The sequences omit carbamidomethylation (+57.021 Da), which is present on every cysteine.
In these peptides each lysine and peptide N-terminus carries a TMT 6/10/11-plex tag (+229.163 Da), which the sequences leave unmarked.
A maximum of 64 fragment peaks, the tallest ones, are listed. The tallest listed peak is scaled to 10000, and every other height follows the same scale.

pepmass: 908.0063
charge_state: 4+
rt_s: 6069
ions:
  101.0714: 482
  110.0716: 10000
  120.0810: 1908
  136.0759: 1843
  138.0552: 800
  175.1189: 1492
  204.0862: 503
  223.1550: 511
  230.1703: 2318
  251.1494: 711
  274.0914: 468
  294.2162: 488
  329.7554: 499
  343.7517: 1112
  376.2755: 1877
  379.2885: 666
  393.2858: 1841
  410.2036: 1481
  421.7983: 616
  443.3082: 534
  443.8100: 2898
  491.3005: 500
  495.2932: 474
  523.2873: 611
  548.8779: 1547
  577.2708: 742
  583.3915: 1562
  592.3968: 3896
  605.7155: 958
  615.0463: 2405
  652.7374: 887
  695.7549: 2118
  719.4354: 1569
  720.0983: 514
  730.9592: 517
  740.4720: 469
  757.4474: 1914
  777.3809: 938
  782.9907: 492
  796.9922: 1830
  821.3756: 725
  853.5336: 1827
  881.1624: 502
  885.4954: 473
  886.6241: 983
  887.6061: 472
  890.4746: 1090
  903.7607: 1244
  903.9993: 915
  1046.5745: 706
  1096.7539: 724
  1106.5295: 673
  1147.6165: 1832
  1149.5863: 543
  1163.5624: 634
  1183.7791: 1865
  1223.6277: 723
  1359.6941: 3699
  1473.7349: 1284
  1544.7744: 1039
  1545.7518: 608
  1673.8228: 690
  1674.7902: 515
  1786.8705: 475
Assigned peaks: imm. H 110.07, y1 175.12, int LH-28 223.16, whole tag 230.17, int LH 251.15, b1^2+ 294.22, b2^2+ 343.75, b3^2+ 393.29, int PPTN 410.20, b4^2+ 443.81, int PPTNL 523.29, b6^2+ 548.88, y4 577.27, b7-18^2+ 583.39, b7^2+ 592.40, b13^3+ 615.05, b14^3+ 652.74, b15^3+ 695.75, b16^3+ 719.44, b10-18^2+ 730.96, b17^3+ 757.45, y6 777.38, b11^2+ 796.99, b12^2+ 853.53, b4 886.62, y7 890.47, parent-17^4+ 903.76, y9 1046.57, b6 1096.75, y10 1147.62, b7 1183.78, y22^2+ 1223.63, y12 1359.69, y13 1473.73, y14 1544.77, y15 1673.82
First choice: KVVTPLSPPTNLHLEANPDTGVLTVSWER
Probability: 99%
Modified residues: only the fixed ones
Mass error: -1.9 ppm
Share of listed intensity explained: 75%
Bond coverage: 19 of 28
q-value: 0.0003
Protein: Fibronectin (FN1, Q28275)
Residues: 1133-1161
Precursor neutral mass: 3627.996 Da
Residues the ladder does not order: P5-L6, P8-N11, P18-D19, G21-V22, T24-V25, S26-E28

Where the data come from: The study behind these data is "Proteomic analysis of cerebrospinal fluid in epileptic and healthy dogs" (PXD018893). Material from Canis lupus familiaris was analysed. Cerebrospinal fluid proteomes of healthy dogs, dogs with idiopathic epilepsy with or without antiepileptic medication, and dogs with seizures due to structural brain abnormalities were compared. Individual samples were TMT-labelled and multiplexed with a pooled internal standard. Conditions of this sample: material: cerebrospinal fluid. Cleavage enzyme: trypsin. Instrument = Q Exactive Plus.